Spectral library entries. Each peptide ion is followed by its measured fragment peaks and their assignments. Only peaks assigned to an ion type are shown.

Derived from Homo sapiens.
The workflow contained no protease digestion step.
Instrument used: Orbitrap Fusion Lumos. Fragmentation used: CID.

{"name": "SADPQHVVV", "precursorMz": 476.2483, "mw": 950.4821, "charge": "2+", "moz": [417.708, 834.410, 678.393, 793.420, 274.103, 735.342, 408.703, 397.212, 217.154, 636.273, 365.193, 717.333, 159.076], "int": [999, 463, 155, 129, 104, 91, 72, 40, 36, 30, 16, 14, 13], "ion": ["b8++", "b8", "y6", "y7", "b3", "b7", "b8-H2O++", "y7++", "y2", "b6", "internal QHV", "b7-H2O", "b2"]}
P(correct): 0.99

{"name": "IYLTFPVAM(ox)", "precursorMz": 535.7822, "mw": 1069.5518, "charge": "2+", "moz": [433.211, 638.354, 620.344, 580.279, 491.286, 776.398, 905.510, 610.360, 834.476, 237.090, 681.329, 277.154, 390.238, 794.409, 887.503, 473.274], "int": [999, 688, 201, 114, 90, 72, 51, 47, 43, 36, 35, 27, 27, 24, 20, 18], "ion": ["y4", "b5", "b5-H2O", "y5", "b4", "y7-H2O", "b8", "a5", "b7", "y2", "y6", "b2", "b3", "y7", "b8-H2O", "b4-H2O"]}
P(correct): 0.99

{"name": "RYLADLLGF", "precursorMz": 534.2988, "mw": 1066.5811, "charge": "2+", "moz": [845.487, 902.509, 223.107, 451.757, 732.402, 166.086, 423.248, 336.192, 885.474, 564.302, 442.753, 619.317], "int": [999, 489, 330, 258, 219, 118, 106, 104, 64, 49, 46, 41], "ion": ["b7", "b8", "y2", "b8++", "b6", "y1", "b7++", "y3", "b8-NH3", "y5", "b8-H2O++", "b5"]}
P(correct): 0.99